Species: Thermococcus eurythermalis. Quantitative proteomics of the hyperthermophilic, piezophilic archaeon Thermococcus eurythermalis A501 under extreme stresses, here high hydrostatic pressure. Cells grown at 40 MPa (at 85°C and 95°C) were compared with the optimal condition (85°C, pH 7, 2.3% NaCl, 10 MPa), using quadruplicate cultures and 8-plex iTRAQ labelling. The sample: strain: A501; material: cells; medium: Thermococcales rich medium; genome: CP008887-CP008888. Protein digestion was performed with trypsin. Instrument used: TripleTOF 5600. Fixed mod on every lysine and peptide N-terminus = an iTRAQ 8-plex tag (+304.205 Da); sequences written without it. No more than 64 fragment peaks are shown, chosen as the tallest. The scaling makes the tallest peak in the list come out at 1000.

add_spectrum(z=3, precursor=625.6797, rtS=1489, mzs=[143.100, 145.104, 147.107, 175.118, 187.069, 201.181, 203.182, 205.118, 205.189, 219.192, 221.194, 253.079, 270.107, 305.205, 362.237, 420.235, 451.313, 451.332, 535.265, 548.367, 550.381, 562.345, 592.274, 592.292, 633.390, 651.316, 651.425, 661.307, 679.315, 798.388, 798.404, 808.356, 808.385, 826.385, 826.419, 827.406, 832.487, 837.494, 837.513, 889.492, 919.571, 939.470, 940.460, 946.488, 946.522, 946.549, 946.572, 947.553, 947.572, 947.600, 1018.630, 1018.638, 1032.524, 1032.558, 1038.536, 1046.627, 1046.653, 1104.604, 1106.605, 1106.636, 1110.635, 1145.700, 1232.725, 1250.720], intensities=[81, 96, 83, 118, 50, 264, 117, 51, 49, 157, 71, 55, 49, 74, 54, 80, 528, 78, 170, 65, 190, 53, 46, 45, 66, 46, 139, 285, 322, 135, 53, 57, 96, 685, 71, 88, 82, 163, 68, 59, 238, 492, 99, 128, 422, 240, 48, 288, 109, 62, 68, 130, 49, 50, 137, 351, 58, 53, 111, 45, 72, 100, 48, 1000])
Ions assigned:
420.235: b1
451.313: y1
535.265: b2
550.381: y2
592.292: b3
651.425: y3
661.307: b4-H2O
679.315: b4
798.388: a5
808.385: b5-H2O
826.385: b5
837.494: y5
939.470: b6
1038.536: b7
Peptide: DDGSFLVGETVK [confident]
Modified residues: only the fixed ones
Bonds covered: 10 of 11
Protein match: DNA methylase (TEU_00120, A0A097QQV3)
Protein positions: 141-152